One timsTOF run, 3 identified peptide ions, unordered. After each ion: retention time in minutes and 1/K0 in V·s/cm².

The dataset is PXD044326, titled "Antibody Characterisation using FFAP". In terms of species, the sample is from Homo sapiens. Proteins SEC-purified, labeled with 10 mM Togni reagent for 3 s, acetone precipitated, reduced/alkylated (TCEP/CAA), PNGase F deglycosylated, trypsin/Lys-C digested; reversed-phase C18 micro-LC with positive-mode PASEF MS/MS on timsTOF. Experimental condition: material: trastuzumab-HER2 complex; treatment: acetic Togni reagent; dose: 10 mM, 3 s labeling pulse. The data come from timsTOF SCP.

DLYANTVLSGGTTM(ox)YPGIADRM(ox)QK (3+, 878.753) RT 33.9 min; 1/K0 = 0.997
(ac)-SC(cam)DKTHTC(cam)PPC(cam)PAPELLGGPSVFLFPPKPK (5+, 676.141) RT 40.5 min; 1/K0 = 0.945
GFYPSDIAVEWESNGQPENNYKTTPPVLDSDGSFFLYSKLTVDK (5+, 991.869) RT 46.4 min; 1/K0 = 1.118